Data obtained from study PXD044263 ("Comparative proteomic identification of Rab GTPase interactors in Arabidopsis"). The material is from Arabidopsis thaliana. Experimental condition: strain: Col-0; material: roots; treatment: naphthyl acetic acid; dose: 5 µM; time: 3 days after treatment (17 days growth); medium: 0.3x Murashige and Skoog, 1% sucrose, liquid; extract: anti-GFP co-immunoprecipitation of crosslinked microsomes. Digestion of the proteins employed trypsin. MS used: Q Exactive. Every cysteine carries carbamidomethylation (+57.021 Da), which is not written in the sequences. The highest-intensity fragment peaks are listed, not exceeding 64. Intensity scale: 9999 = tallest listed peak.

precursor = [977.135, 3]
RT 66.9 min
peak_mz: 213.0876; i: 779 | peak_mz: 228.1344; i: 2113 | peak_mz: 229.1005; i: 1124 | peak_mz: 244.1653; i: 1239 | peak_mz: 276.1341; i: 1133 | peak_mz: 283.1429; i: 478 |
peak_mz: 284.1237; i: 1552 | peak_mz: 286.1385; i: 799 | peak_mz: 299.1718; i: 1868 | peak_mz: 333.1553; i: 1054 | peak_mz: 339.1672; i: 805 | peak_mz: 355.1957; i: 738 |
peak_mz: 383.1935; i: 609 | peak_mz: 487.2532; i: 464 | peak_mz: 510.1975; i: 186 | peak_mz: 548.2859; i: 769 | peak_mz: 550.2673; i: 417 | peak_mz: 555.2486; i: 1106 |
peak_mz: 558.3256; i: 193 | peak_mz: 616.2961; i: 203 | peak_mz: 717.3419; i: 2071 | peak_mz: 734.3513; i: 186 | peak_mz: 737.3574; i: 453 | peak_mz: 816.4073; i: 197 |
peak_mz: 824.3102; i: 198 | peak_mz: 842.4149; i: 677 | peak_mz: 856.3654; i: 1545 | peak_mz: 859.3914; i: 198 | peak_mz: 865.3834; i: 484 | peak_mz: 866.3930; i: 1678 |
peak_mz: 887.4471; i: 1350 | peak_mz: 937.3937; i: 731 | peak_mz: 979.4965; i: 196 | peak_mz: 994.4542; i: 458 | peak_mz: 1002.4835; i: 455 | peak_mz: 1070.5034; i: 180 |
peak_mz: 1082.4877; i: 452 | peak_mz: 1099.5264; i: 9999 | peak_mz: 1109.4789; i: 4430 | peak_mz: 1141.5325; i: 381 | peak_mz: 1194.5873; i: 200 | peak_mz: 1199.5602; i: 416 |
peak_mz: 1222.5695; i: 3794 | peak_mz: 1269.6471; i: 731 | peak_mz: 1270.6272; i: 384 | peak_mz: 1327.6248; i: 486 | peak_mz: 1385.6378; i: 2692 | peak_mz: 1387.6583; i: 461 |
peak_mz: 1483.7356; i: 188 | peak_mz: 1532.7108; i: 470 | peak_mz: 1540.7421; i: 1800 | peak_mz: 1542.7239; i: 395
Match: TALANEHEQDIYFQGIPDAVTENEPK
Certainty: 99%
Other possibilities: none
Mods: none
Molecular formula: C128H193N33O46
Theoretical neutral mass: 2928.3777 Da
Observed mass: 2928.383 Da
Fragment assignments:
peak_mz: 213.0876; i: 779; id: internal PD | peak_mz: 228.1344; i: 2113; id: none | peak_mz: 229.1005; i: 1124; id: none | peak_mz: 244.1653; i: 1239; id: y2 | peak_mz: 276.1341; i: 1133; id: internal FQ | peak_mz: 283.1429; i: 478; id: none |
peak_mz: 284.1237; i: 1552; id: internal PDA | peak_mz: 286.1385; i: 799; id: internal DAV | peak_mz: 299.1718; i: 1868; id: internal LAN | peak_mz: 333.1553; i: 1054; id: internal FQG | peak_mz: 339.1672; i: 805; id: none | peak_mz: 355.1957; i: 738; id: y3-H2O |
peak_mz: 383.1935; i: 609; id: internal GIPD | peak_mz: 487.2532; i: 464; id: y4 | peak_mz: 510.1975; i: 186; id: internal NEHE | peak_mz: 548.2859; i: 769; id: none | peak_mz: 550.2673; i: 417; id: y10^2 | peak_mz: 555.2486; i: 1106; id: b10^2 |
peak_mz: 558.3256; i: 193; id: none | peak_mz: 616.2961; i: 203; id: y5 | peak_mz: 717.3419; i: 2071; id: y6 | peak_mz: 734.3513; i: 186; id: none | peak_mz: 737.3574; i: 453; id: b7 | peak_mz: 816.4073; i: 197; id: y7 |
peak_mz: 824.3102; i: 198; id: none | peak_mz: 842.4149; i: 677; id: none | peak_mz: 856.3654; i: 1545; id: none | peak_mz: 859.3914; i: 198; id: b15^2 | peak_mz: 865.3834; i: 484; id: none | peak_mz: 866.3930; i: 1678; id: b8 |
peak_mz: 887.4471; i: 1350; id: y8 | peak_mz: 937.3937; i: 731; id: none | peak_mz: 979.4965; i: 196; id: none | peak_mz: 994.4542; i: 458; id: b9 | peak_mz: 1002.4835; i: 455; id: y9 | peak_mz: 1070.5034; i: 180; id: none |
peak_mz: 1082.4877; i: 452; id: y10-NH3 | peak_mz: 1099.5264; i: 9999; id: y10 | peak_mz: 1109.4789; i: 4430; id: b10 | peak_mz: 1141.5325; i: 381; id: none | peak_mz: 1194.5873; i: 200; id: y11-H2O | peak_mz: 1199.5602; i: 416; id: none |
peak_mz: 1222.5695; i: 3794; id: b11 | peak_mz: 1269.6471; i: 731; id: y12 | peak_mz: 1270.6272; i: 384; id: none | peak_mz: 1327.6248; i: 486; id: none | peak_mz: 1385.6378; i: 2692; id: b12 | peak_mz: 1387.6583; i: 461; id: none |
peak_mz: 1483.7356; i: 188; id: none | peak_mz: 1532.7108; i: 470; id: b13 | peak_mz: 1540.7421; i: 1800; id: none | peak_mz: 1542.7239; i: 395; id: none